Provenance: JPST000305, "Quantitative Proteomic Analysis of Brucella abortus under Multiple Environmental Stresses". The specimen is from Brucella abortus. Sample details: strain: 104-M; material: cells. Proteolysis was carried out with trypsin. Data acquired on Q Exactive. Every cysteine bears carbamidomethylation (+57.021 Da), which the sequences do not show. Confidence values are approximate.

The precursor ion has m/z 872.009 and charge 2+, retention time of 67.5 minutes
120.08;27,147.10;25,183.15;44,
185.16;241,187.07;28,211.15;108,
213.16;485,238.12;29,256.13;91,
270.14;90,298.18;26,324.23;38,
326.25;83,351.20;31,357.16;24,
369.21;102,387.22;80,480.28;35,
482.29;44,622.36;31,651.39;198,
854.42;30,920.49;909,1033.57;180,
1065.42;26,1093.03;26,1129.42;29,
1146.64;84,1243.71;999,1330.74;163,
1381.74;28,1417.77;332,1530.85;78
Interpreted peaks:
- 651.39: y5
- 920.49: y8 +PGD
- 1033.57: y9 +L
- 1146.64: y10 +I
- 1243.71: y11 +P
- 622.36: y11++
- 1330.74: y12 +S
- 1417.77: y13 +S
- 1530.85: y14 +I
- 213.16: b2 +VL
- 326.25: b3 +I
- 482.29: b5-H2O
- 185.16: a2
- 183.15: internal PI-CO
- 211.15: internal PI
- 298.18: internal SPI
- 324.23: internal PIL
ID: VLISSPILPGDTLYVR - very high, 99%
Elemental formula: C81H135N19O23; Calculated monoisotopic mass: 1741.9978 Da; Share of listed intensity explained: 85%; From protein: Capsule polysaccharide export protein, hypothetical (BruAb1_0798, Q57DW8); Protein's organism: Brucella abortus; Neutral mass: 1742.003 Da; Residues the ladder does not order: V1-L2, P9-D11, T12-R16